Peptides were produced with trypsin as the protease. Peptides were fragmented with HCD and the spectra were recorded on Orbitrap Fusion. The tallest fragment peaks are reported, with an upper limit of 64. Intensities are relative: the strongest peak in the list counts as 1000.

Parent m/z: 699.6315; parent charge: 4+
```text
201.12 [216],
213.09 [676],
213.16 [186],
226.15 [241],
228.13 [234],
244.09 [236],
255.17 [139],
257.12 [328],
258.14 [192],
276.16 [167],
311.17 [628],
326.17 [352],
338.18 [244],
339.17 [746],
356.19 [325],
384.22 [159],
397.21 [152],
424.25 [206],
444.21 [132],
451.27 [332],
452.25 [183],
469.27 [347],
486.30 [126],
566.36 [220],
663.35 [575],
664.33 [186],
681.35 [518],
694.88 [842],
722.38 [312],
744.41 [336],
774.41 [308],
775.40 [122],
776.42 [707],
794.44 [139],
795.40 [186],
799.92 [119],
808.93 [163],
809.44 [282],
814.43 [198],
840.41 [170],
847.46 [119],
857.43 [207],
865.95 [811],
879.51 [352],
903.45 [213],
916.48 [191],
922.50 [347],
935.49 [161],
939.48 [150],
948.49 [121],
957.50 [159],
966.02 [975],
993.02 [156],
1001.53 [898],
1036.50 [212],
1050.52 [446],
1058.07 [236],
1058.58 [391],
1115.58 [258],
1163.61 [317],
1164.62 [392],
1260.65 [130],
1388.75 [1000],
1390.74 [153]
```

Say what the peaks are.
y2 +EK: 276.16
y7: 774.41
y8 +E: 903.45
y9 +F: 1050.52
y10 +I: 1163.61
y12 +PK: 1388.75
y12++: 694.88
y13++ +V: 744.41
y14++ +E: 808.93
y15++ +N: 865.95
y16++ +L: 922.50
y17++ +S: 966.02
y18++ +A: 1001.53
y19++ +I: 1058.07
y20++ +D: 1115.58
y21+++ +P: 776.42
b3 +QGA: 257.12
b4 +V: 356.19
b5 +I: 469.27
b7 +PD: 681.35
b8 +I: 794.44
y2-H2O: 258.14
y14-H2O++: 799.92
y15-NH3++: 857.43
y17-NH3++: 957.50
y18-NH3++: 993.02
b4-H2O: 338.18
b4-NH3: 339.17
b5-H2O: 451.27
b5-NH3: 452.25
b7-H2O: 663.35
b7-NH3: 664.33
b9-H2O: 847.46
b10-NH3: 935.49
int SL: 201.12
int PD: 213.09
int VI: 213.16
int PK: 226.15
int LN: 228.13
int NE: 244.09
int IPD: 326.17
int PDIA: 397.21
int SLNE: 444.21
y14++ 13C: 809.44
y19++ 13C: 1058.58
y10 13C: 1164.62

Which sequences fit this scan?
QGAVIPDIASLNEVPKIFEGLGRDEK
Certainty: confident, 99%
Alternatives: n/a

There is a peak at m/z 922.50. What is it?
m/z 922.50 is labelled y16++, which refers to the last 16 residues (LNEVPKIFEGLGRDEK), charge 2+.

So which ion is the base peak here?
The peak at m/z 1388.75 is y12: the last 12 residues (PKIFEGLGRDEK), charge 1+.

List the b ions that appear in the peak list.
b3, b4, b5, b7 and b8.